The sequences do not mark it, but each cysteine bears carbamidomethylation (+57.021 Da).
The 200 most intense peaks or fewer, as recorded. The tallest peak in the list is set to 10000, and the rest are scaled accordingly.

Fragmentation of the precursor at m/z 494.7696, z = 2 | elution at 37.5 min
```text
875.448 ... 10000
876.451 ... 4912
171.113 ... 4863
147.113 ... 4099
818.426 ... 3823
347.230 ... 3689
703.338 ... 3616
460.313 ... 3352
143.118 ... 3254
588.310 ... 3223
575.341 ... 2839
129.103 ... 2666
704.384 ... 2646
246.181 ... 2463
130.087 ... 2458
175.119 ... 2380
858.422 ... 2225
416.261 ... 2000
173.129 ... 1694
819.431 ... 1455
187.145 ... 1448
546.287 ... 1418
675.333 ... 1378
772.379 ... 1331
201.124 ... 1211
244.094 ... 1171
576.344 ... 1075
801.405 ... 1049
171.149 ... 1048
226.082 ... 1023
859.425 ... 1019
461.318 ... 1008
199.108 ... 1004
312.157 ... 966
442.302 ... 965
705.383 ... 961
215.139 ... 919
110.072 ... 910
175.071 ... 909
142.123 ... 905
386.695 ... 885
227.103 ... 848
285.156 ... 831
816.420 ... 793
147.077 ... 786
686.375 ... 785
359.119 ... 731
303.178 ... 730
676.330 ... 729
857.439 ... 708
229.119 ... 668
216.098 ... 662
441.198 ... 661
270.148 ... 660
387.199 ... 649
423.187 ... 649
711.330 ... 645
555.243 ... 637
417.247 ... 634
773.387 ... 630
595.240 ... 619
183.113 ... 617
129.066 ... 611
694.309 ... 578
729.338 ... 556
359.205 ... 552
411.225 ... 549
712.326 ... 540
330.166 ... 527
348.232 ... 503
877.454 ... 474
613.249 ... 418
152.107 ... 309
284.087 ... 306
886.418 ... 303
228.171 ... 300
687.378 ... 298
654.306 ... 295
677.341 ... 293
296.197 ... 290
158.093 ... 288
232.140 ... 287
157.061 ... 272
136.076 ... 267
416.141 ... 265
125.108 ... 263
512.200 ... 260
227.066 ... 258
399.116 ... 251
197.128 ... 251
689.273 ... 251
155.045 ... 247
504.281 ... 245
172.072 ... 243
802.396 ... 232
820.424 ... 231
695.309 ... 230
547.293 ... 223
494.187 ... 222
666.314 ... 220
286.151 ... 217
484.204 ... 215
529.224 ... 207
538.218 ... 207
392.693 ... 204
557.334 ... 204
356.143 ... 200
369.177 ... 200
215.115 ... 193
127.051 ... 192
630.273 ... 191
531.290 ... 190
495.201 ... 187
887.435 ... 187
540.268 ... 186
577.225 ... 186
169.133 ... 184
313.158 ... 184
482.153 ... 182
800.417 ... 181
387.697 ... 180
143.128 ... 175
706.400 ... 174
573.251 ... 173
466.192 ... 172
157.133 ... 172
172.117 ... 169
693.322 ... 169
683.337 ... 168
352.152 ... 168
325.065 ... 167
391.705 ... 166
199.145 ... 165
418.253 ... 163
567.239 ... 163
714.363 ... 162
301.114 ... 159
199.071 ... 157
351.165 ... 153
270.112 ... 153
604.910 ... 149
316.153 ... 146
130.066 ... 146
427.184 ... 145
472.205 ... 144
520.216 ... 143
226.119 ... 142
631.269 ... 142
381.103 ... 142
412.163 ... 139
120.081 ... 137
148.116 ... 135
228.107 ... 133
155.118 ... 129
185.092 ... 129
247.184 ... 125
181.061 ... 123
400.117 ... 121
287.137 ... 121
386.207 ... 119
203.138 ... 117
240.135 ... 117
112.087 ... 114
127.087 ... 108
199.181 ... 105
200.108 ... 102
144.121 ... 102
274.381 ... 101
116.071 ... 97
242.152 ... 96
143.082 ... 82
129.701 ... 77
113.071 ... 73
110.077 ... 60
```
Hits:
- LGNEDLTVK (99%)
Modified residues: none; Calculated monoisotopic mass: 987.5237 Da; Cleavages seen: 8 of 8; Taxon: Homo sapiens; Stretches of unproven order: none
Assigned peaks: 875.448: y8, 876.451: y8 M+1, 171.113: b2, 147.113: y1, 818.426: y7, 347.230: y3, 460.313: y4, 143.118: a2, 575.341: y5, 129.103: y1-H2O, 704.384: y6, 246.181: y2, 130.087: y1-NH3, 858.422: y8-NH3, 173.129: TV-CO internal, 819.431: y7 M+1, 187.145: LT-CO internal, 201.124: TV internal, 244.094: NE internal, 576.344: y5 M+1, 801.405: y7-NH3, 226.082: NE-H2O internal, 859.425: y8-NH3 M+1, 461.318: y4 M+1, 312.157: DLT-H2O internal, 442.302: y4-H2O, 705.383: y6 M+1, 215.139: LT internal, 285.156: b3, 686.375: y6-H2O, 359.119: NED internal, 857.439: y8-H2O, 229.119: DL internal, 216.098: NE-CO internal, 183.113: TV-H2O internal, 330.166: DLT internal, 348.232: y3 M+1, 877.454: y8 M+2, 228.171: y2-H2O, 687.378: y6-H2O M+1, 416.141: GNED internal, 512.200: b5-NH3, 197.128: LT-H2O internal, 172.072: GN internal, 529.224: b5, 557.334: y5-H2O, 313.158: DLT-H2O internal M+1, 800.417: y7-H2O, 172.117: b2 M+1, 301.114: GNE internal, 472.205: NEDL internal, 148.116: y1 M+1, 247.184: y2 M+1, 144.121: a2 M+1

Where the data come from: organism=Homo sapiens. Precursor fragmentation: HCD.